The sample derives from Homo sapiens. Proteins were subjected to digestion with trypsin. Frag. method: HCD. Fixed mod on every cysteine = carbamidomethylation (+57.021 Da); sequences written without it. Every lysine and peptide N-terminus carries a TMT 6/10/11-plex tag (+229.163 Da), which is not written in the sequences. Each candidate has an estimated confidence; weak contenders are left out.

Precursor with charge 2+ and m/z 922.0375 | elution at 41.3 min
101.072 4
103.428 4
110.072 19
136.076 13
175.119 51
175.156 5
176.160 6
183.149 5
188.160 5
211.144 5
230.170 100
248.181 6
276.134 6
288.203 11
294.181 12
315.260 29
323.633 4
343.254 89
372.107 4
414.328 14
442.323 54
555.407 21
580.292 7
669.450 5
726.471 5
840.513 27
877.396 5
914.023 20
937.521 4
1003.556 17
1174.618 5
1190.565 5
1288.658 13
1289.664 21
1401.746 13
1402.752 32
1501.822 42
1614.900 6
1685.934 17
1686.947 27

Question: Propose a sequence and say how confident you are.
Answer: LVINGNPITIFQER
Reliability: 0.99

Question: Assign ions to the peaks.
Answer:
mz,ion
230.170,tag ion
343.254,b1
442.323,b2
175.119,y1
315.260,a1
840.513,b6
555.407,b3
1003.556,y8
414.328,a2
1401.746,y12
1288.658,y11
276.134,int(FQ)
726.471,b5
211.144,int(PI)
1174.618,y10
669.450,b4
183.149,int(PI-CO)
101.072,Imm-Q

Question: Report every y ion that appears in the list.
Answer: y1, y8, y10, y11 and y12.

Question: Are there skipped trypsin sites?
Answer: No site was missed.

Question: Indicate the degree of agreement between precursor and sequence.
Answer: Calculation gives m/z 922.0356, hence an error of +2.1 ppm.

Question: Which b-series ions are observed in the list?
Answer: b1, b2, b3, b4, b5 and b6.